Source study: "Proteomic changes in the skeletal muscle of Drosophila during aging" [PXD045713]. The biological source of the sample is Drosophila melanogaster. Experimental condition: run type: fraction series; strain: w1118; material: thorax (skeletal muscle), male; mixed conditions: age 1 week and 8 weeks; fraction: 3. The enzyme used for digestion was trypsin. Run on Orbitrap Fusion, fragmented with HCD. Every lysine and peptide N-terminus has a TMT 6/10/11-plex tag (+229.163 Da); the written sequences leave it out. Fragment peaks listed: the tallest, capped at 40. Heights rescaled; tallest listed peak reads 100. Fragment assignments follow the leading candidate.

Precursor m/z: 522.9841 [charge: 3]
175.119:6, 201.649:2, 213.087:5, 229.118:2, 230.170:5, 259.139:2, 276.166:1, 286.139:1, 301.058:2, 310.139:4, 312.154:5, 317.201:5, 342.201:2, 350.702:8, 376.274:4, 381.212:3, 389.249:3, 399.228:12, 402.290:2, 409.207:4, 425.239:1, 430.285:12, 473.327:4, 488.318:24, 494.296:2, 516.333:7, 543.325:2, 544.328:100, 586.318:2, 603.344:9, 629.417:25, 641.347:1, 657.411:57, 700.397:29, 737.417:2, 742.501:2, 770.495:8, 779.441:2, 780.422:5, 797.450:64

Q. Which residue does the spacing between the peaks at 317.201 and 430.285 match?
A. The residue matching the gap of 113.084 is leucine or isoleucine (L/I), residue mass 113.084.

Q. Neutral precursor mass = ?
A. With 1.00728 as the proton mass, (m/z − 1.00728) × 3 = 1565.930 Da.

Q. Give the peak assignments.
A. 175.119 -> y1, 213.087 -> int PD, 230.170 -> intact tag, 259.139 -> y2-NH3, 276.166 -> y2, 310.139 -> int PPD, 312.154 -> int PDV, 317.201 -> b1, 350.702 -> y6++, 389.249 -> y3, 399.228 -> y7++, 402.290 -> a2, 409.207 -> int PPDV, 425.239 -> int PDVL, 430.285 -> b2, 488.318 -> y4, 516.333 -> a3, 544.328 -> b3, 586.318 -> y5-NH3, 603.344 -> y5, 629.417 -> a4, 657.411 -> b4, 700.397 -> y6, 742.501 -> a5, 770.495 -> b5, 779.441 -> y7-H2O, 780.422 -> y7-NH3, 797.450 -> y7

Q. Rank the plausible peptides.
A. SLNILPPDVLTR
Probability correct: 0.99
Could also be: none found

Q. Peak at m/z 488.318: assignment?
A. Ion: y4. m/z: 488.318. Corresponds to the last 4 residues (VLTR), charge 1+.